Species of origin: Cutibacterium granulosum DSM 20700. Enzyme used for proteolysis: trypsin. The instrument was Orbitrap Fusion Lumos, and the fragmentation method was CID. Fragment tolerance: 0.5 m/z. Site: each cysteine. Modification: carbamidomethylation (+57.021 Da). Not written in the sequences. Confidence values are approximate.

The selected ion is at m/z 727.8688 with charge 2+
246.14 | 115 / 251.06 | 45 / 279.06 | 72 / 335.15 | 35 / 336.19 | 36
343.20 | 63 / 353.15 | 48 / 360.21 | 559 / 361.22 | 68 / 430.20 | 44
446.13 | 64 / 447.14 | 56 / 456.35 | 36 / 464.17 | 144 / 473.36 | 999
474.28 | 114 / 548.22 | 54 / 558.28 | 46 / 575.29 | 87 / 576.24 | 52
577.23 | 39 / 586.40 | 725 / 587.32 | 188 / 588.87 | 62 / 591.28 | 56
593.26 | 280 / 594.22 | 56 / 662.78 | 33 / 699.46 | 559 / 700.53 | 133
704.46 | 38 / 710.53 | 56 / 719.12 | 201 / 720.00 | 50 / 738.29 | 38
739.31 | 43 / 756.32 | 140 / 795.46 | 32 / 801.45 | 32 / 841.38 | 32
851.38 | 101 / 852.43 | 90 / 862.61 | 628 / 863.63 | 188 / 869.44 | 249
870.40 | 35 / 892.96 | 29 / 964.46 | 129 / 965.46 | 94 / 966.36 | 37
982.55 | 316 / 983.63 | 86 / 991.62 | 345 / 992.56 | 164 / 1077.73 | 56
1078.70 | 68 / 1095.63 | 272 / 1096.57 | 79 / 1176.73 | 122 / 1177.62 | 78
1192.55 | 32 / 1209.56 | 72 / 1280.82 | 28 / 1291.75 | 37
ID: YDGQEYLLLNAR
ID confidence: very strong
Explained intensity: 89%
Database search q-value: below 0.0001
From protein: Co-chaperonin GroES (groES, U1GDL8)
Location: 79-90
Species: Cutibacterium granulosum
Measured neutral mass: 1453.723 Da
Interpreted peaks: 246.14 y2 | 251.06 a2 | 279.06 b2 | 336.19 b3 | 343.20 y3-NH3 | 360.21 y3 | 361.22 y3 isotope | 446.13 b4-H2O | 456.35 y4-NH3 | 464.17 b4 | 473.36 y4 | 474.28 y4 isotope | 575.29 b5-H2O | 586.40 y5 | 587.32 y5 isotope | 588.87 y10++ | 593.26 b5 | 594.22 b5 isotope | 699.46 y6 | 700.53 y6 isotope | 719.12 precursor-H2O++ | 738.29 b6-H2O | 739.31 b6-NH3 | 756.32 b6 | 841.38 a7 | 851.38 b7-H2O | 862.61 y7 | 863.63 y7 isotope | 869.44 b7 | 870.40 b7 isotope | 964.46 b8-H2O | 982.55 b8 | 983.63 b8 isotope | 991.62 y8 | 992.56 y8 isotope | 1078.70 b9-NH3 | 1095.63 b9 | 1096.57 b9 isotope | 1176.73 y10 | 1177.62 y10 isotope | 1192.55 b10-NH3 | 1209.56 b10 | 1280.82 b11 | 1291.75 y11